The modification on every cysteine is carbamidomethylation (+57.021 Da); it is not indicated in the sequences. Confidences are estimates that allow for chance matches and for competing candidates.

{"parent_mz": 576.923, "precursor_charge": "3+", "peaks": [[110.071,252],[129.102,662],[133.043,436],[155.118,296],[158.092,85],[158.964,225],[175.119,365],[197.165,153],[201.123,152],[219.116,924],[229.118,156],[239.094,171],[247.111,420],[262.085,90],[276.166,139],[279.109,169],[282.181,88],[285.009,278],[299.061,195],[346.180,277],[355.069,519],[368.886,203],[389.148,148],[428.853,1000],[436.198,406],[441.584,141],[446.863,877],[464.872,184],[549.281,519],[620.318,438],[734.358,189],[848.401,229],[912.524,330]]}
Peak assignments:
175.119,y(1)
276.166,y(2)
436.198,y(3)
549.281,y(4)
620.318,y(5)
734.358,y(6)
848.401,y(7)
247.111,b(2)
346.180,b(3)
158.092,y(1)-NH3
282.181,b(3)-CH4SO
219.116,a(2)
389.148,internal VEC
133.043,Imm-C(cam)
Suggested sequence: M(+15.99)VVECVM(+15.99)NNAICTR
Reliability: 99%
Not ruled out: none
Modifications: oxidation on M1 and oxidation on M7
Formula: C67H117N21O24S4
Matched intensity: 44%
Cleavages seen: 9 of 13
From protein: Fatty acid-binding protein 5 (Fabp5, P55053)
Location: 116-129
Taxon: Rattus norvegicus
Residues whose order the peaks leave open: M1-V2, E4-M7

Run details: The sample was taken from Rattus norvegicus. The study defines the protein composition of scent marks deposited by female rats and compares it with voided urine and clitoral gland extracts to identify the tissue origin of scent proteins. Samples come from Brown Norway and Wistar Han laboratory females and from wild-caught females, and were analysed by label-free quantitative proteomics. The proteins underwent trypsin digestion.